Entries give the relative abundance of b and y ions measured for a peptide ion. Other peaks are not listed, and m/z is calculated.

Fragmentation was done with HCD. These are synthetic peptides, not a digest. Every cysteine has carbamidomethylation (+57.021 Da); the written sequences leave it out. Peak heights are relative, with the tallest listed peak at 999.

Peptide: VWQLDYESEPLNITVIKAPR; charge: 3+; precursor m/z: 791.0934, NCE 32
175.119 : 97 <y1>
272.172 : 176 <y2>
286.155 : 640 <b2>
343.209 : 302 <y3>
414.214 : 519 <b3>
471.304 : 258 <y4>
506.319 : 106 <y9++>
527.298 : 55 <b4>
562.861 : 46 <y10++>
584.388 : 333 <y5>
611.388 : 742 <y11++>
642.325 : 47 <b5>
675.909 : 61 <y12++>
683.456 : 175 <y6>
719.425 : 290 <y13++>
783.946 : 183 <y14++>
784.504 : 534 <y7>
805.388 : 41 <b6>
865.478 : 220 <y15++>
897.588 : 226 <y8>
922.991 : 295 <y16++>
979.533 : 269 <y17++>
1011.631 : 248 <y9>
1043.563 : 147 <y18++>
1124.715 : 71 <y10>
1221.768 : 999 <y11>
1350.810 : 89 <y12>
1437.842 : 202 <y13>
1566.885 : 58 <y14>

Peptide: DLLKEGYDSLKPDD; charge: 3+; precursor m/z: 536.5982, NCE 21
134.045 : 36 <y1>
229.118 : 294 <b2>
249.072 : 6 <y2>
294.155 : 12 <y5++>
337.671 : 62 <y6++>
342.202 : 35 <b3>
346.124 : 78 <y3>
395.185 : 38 <y7++>
410.216 : 11 <b7++>
467.729 : 40 <b8++>
470.297 : 3 <b4>
474.219 : 113 <y4>
476.717 : 5 <y8++>
505.227 : 3 <y9++>
511.245 : 30 <b9++>
567.787 : 2 <b10++>
569.749 : 6 <y10++>
587.304 : 89 <y5>
599.340 : 7 <b5>
631.835 : 2 <b11++>
633.796 : 191 <y11++>
656.361 : 42 <b6>
674.336 : 149 <y6>
680.361 : 5 <b12++>
690.338 : 999 <y12++>
737.875 : 59 <b13++>
746.880 : 6 <y13++>
789.362 : 77 <y7>
819.425 : 29 <b7>
934.452 : 42 <b8>
952.426 : 2 <y8>
1009.447 : 5 <y9>
1021.484 : 13 <b9>
1134.568 : 5 <b10>
1138.490 : 11 <y10>

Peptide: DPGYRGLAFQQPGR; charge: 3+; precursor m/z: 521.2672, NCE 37
165.100 : 175 <y3++>
175.119 : 279 <y1>
213.087 : 68 <b2>
232.140 : 130 <y2>
270.108 : 41 <b3>
293.159 : 9 <y5++>
329.193 : 999 <y3>
366.693 : 38 <y6++>
380.193 : 54 <b7++>
415.711 : 81 <b8++>
457.252 : 373 <y4>
489.246 : 18 <b9++>
565.315 : 41 <y10++>
585.310 : 401 <y5>
646.847 : 129 <y11++>
675.357 : 613 <y12++>
723.884 : 58 <y13++>
732.379 : 191 <y6>
759.378 : 80 <b7>
803.416 : 131 <y7>
830.416 : 271 <b8>
973.521 : 63 <y9>
977.484 : 102 <b9>
1105.542 : 17 <b10>

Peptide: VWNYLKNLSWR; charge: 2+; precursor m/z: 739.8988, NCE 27
175.119 : 159 <y1>
286.155 : 631 <b2>
361.198 : 96 <y2>
400.198 : 545 <b3>
402.230 : 6 <y6++>
448.230 : 247 <y3>
458.772 : 29 <y7++>
540.303 : 127 <y8++>
561.314 : 151 <y4>
563.261 : 261 <b4>
597.325 : 999 <y9++>
652.843 : 7 <b10++>
675.357 : 676 <y5>
676.345 : 290 <b5>
690.365 : 958 <y10++>
803.452 : 790 <y6>
804.440 : 260 <b6>
916.536 : 593 <y7>
918.483 : 40 <b7>
1031.567 : 51 <b8>
1079.600 : 386 <y8>
1118.599 : 19 <b9>
1193.643 : 679 <y9>
1304.679 : 17 <b10>
1379.722 : 22 <y10>

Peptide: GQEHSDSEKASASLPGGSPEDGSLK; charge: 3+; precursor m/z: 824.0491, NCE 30
147.113 : 16 <y1>
186.087 : 24 <b2>
404.250 : 54 <y4>
452.189 : 48 <b4>
499.712 : 20 <b9++>
519.277 : 28 <y5>
522.254 : 371 <y11++>
535.231 : 57 <b10++>
539.221 : 21 <b5>
578.747 : 48 <b11++>
614.265 : 43 <b12++>
654.248 : 39 <b6>
657.781 : 89 <b13++>
714.323 : 147 <b14++>
741.280 : 26 <b7>
745.373 : 129 <y7>
832.405 : 30 <y8>
870.322 : 119 <b8>
889.426 : 81 <y9>
946.448 : 134 <y10>
998.417 : 46 <b9>
1009.979 : 17 <y21++>
1043.500 : 999 <y11>
1069.454 : 44 <b10>
1156.584 : 45 <y12>
1243.616 : 45 <y13>
1314.556 : 20 <b13>
1401.686 : 31 <y15>
1427.640 : 86 <b14>

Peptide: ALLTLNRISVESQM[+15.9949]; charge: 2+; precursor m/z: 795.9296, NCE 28
166.053 : 999 <y1>
185.128 : 476 <b2>
294.112 : 279 <y2>
298.213 : 185 <b3>
381.144 : 520 <y3>
399.260 : 148 <b4>
483.240 : 65 <y8++>
510.186 : 93 <y4>
609.255 : 97 <y5>
696.287 : 69 <y6>
782.488 : 269 <b7>
809.371 : 68 <y7>
895.572 : 261 <b8>
965.472 : 133 <y8>
982.604 : 202 <b9>
1079.515 : 249 <y9>
1081.673 : 462 <b10>
1192.599 : 89 <y10>
1210.715 : 759 <b11>
1293.647 : 171 <y11>
1297.747 : 191 <b12>
1425.806 : 262 <b13>

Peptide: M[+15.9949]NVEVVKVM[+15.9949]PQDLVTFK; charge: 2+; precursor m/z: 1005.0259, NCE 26
147.113 : 290 <y1>
262.086 : 597 <b2>
294.181 : 368 <y2>
361.154 : 931 <b3>
395.229 : 897 <y3>
490.197 : 683 <b4>
494.297 : 167 <y4>
589.265 : 778 <b5>
607.381 : 490 <y5>
688.333 : 615 <b6>
701.839 : 123 <b12++>
710.897 : 139 <y12++>
722.408 : 157 <y6>
758.381 : 162 <b13++>
874.487 : 161 <y15++>
915.497 : 563 <b8>
947.520 : 999 <y8>
1062.532 : 448 <b9>
1094.555 : 730 <y9>
1193.623 : 609 <y10>
1321.718 : 885 <y11>
1402.671 : 267 <b12>
1420.787 : 683 <y12>
1519.855 : 245 <y13>
1614.823 : 188 <b14>
1648.898 : 256 <y14>

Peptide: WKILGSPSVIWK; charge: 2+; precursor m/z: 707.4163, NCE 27
147.113 : 77 <y1>
315.182 : 594 <b2>
333.192 : 218 <y2>
428.266 : 523 <b3>
446.276 : 91 <y3>
541.350 : 192 <b4>
545.345 : 14 <y4>
598.371 : 46 <b5>
614.377 : 266 <y11++>
634.364 : 19 <b11++>
685.403 : 140 <b6>
729.429 : 191 <y6>
816.461 : 151 <y7>
869.488 : 8 <b8>
873.483 : 665 <y8>
968.556 : 65 <b9>
986.567 : 724 <y9>
1081.641 : 146 <b10>
1099.651 : 999 <y10>
1227.746 : 20 <y11>
1267.720 : 57 <b11>

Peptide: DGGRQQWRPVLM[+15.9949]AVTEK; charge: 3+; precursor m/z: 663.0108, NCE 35
147.113 : 999 <y1>
173.056 : 37 <b2>
276.155 : 157 <y2>
377.203 : 246 <y3>
386.178 : 42 <b4>
476.271 : 31 <y4>
492.742 : 72 <b8++>
580.329 : 42 <y10++>
590.802 : 94 <b10++>
647.344 : 336 <b11++>
720.862 : 194 <b12++>
756.380 : 234 <b13++>
805.915 : 106 <b14++>
807.428 : 49 <y7>
856.438 : 99 <b15++>
920.960 : 59 <b16++>

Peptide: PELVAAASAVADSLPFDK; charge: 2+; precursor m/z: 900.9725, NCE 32
147.113 : 38 <y1>
227.103 : 781 <b2>
262.140 : 107 <y2>
340.187 : 999 <b3>
409.208 : 50 <y3>
439.255 : 278 <b4>
506.261 : 969 <y4>
510.292 : 170 <b5>
581.329 : 142 <b6>
619.345 : 78 <y5>
652.366 : 69 <b7>
706.377 : 150 <y6>
739.398 : 32 <b8>
810.436 : 26 <b9>
821.404 : 79 <y7>
892.441 : 155 <y8>
909.504 : 21 <b10>
980.541 : 13 <b11>
991.509 : 91 <y9>
1062.547 : 97 <y10>
1149.579 : 216 <y11>
1182.600 : 15 <b13>
1220.616 : 209 <y12>
1291.653 : 190 <y13>
1362.690 : 248 <y14>
1461.758 : 71 <y15>
1574.842 : 31 <y16>